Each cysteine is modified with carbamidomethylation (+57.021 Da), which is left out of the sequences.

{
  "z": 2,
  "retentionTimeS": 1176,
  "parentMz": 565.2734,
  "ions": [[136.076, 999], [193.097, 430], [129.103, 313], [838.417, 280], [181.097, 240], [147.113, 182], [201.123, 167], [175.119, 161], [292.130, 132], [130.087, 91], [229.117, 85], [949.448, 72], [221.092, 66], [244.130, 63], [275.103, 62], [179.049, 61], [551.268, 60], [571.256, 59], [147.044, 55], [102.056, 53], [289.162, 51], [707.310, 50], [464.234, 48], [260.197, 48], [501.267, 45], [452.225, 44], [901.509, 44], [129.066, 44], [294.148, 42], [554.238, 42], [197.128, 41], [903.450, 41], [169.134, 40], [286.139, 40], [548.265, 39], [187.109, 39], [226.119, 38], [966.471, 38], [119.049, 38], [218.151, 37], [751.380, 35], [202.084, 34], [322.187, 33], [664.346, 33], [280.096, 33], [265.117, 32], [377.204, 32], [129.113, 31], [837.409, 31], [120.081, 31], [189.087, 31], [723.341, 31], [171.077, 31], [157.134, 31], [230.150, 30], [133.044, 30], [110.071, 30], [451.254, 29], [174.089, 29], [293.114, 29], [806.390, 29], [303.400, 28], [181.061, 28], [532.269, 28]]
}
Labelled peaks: y1 147.11, y3 377.20, y4 464.23, y5 551.27, y6 664.35, y7 751.38, y8 838.42, y9 966.47, b2 292.13, y1-H2O 129.10, y1-NH3 130.09, y9-NH3 949.45, b2-NH3 275.10, imm(E) 102.06, imm(Y) 136.08
Match: YQSSLSSTEK
Estimated probability: 99%
Formula: C47H76N12O20
Error: +2.1 ppm
Explained intensity: 47%
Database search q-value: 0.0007
Protein match: Endoplasmic reticulum aminopeptidase 1 (Erap1, Q9EQH2)
Protein positions: 778-787
Precursor neutral mass: 1128.532 Da

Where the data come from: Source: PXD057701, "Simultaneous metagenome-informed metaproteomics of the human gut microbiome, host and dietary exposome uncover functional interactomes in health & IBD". Species listed for the study: Homo sapiens and Mus musculus. Proteins were subjected to digestion with trypsin. The data were collected using HCD fragmentation.